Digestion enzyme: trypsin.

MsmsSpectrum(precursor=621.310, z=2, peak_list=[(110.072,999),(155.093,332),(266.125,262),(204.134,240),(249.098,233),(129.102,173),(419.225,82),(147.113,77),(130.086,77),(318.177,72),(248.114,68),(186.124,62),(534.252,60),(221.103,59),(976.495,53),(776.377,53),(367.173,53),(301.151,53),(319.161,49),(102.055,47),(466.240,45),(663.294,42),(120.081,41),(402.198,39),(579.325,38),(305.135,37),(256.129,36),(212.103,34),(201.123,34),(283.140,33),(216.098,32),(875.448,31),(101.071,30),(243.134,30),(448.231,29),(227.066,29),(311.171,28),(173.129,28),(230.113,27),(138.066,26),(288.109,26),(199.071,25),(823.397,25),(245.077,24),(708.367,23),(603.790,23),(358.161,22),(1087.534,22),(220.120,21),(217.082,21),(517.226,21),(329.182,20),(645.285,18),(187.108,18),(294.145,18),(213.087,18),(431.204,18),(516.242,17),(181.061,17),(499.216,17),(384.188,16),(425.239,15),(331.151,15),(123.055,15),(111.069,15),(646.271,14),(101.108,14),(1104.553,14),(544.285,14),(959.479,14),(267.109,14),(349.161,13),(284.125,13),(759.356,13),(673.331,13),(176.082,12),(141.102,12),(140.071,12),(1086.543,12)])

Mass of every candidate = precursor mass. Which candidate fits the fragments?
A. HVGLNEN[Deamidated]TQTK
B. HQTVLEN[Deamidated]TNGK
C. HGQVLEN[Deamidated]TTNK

B, namely HQTVLEN[Deamidated]TNGK. b and y ions matched in the spectrum: 2 for A, 16 for B and 2 for C.

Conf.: probable, 95%
Peak labels: immonium Q at 101.071, immonium K at 101.108, immonium E at 102.055, immonium H at 110.072, y1-H2O at 129.102, y1-NH3 at 130.086, y1 at 147.113, internal TV-CO at 173.129, y2-H2O at 186.124, y2-NH3 at 187.108, internal N[Deamidated]T-H2O at 199.071, internal TV at 201.123, y2 at 204.134, internal QT-H2O at 212.103, internal TN at 216.098, internal N[Deamidated]T at 217.082, internal EN[Deamidated]-H2O at 227.066, internal QT at 230.113, internal LE at 243.134, internal EN[Deamidated] at 245.077, b2-H2O at 248.114, b2-NH3 at 249.098, b2 at 266.125, y3-NH3 at 301.151, internal QTV-H2O at 311.171, y3 at 318.177, internal QTV at 329.182, b3-H2O at 349.161, internal LEN[Deamidated] at 358.161, b3 at 367.173, y4-NH3 at 402.198, y4 at 419.225, b4-H2O at 448.231, b4 at 466.240, y5-H2O at 516.242, y5-NH3 at 517.226, y5 at 534.252, b5 at 579.325, y6-H2O at 645.285, y6-NH3 at 646.271, y6 at 663.294, b6 at 708.367, y7-NH3 at 759.356, y7 at 776.377, b7 at 823.397, y8 at 875.448, y9 at 976.495, y10-H2O at 1086.543, y10-NH3 at 1087.534, y10 at 1104.553